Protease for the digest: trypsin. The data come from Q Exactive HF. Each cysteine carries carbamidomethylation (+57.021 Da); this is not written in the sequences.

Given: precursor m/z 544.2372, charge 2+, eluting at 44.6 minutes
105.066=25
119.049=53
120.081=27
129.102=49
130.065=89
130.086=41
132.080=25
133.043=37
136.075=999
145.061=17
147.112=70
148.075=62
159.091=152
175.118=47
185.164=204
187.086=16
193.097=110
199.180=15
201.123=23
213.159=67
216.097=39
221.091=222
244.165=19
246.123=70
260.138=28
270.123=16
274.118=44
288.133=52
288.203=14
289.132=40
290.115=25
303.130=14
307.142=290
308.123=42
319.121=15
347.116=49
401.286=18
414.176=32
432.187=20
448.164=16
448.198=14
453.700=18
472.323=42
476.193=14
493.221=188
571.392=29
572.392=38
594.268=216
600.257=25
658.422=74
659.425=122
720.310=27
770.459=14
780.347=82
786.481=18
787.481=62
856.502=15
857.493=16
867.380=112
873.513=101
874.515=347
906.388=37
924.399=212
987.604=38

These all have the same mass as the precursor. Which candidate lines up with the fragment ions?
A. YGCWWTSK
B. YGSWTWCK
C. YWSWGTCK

Which one? B, YGSWTWCK.

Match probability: 0.99
What each peak is:
136.075,imm. Y
307.142,y(2)
221.091,b(2)
594.268,y(4)
924.399,y(7)
493.221,y(3)
159.091,imm. W
867.380,y(6)
193.097,a(2)
780.347,y(5)
147.112,y(1)
246.123,internal SW-CO
288.133,internal WT
129.102,y(1)-H2O
347.116,internal WC
274.118,internal SW
308.123,b(3)
130.086,y(1)-NH3
289.132,y(2)-H2O
133.043,imm. C(cam)
906.388,y(7)-H2O
260.138,internal WT-CO
290.115,b(3)-H2O
432.187,internal GSWT
453.700,y(7)-H2O 2+
145.061,internal GS
448.164,internal TWC
270.123,internal WT-H2O
319.121,internal WC-CO
476.193,b(4)-H2O
Probable second peptide in the scan: VISQSVAILR (2+), giving y(1) 175.118, b(2) 213.159, y(2) 288.203, y(3) 401.286, y(4) 472.323, y(5) 571.392, y(6) 658.422, y(7) 786.481, y(8) 873.513